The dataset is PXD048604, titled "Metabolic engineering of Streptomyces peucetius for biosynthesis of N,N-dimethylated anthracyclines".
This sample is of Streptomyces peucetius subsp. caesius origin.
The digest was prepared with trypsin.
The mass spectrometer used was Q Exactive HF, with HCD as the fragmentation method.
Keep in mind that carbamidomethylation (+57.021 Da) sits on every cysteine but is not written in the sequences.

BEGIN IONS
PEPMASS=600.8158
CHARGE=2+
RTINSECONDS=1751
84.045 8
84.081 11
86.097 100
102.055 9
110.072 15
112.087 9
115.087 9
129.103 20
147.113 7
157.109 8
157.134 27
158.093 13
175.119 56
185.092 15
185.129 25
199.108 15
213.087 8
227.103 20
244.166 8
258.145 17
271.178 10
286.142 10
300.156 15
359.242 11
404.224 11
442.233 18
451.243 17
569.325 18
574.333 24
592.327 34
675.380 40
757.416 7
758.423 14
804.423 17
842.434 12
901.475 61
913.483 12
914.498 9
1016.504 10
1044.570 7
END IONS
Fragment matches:
- y1 +R, 175.119
- y3 +TQ, 404.224
- y5 +GL, 574.333
- y6 +T, 675.380
- y7 +E, 804.423
- y8 +P, 901.475
- y8^2, 451.243
- y9 +D, 1016.504
- b2 +IA, 185.129
- b3 +D, 300.156
- y1-H2O, 157.109
- y1-NH3, 158.093
- y8-H2O^2, 442.233
- a2, 157.134
- int. DP-CO, 185.092
- int. PE-CO, 199.108
- int. DP, 213.087
- int. PE, 227.103
- immonium E-H2O, 84.045
- immonium L/I, 86.097
- immonium E, 102.055
- immonium R-NH3, 112.087
Possible identities:
1. IADPETGLTQR (almost certain)
Modified residues: none
Chemical formula: C50H85N15O19
Error: +2.0 ppm
Explained intensity: 69%
Bond coverage: 7 of 10
Protein match: Glycosyltransferase (OGH68_32820, A0ABY6IFG9)
Residues: 121-131
Precursor neutral mass: 1199.617 Da
Stretches of unproven order: I1-A2, G7-L8, T9-Q10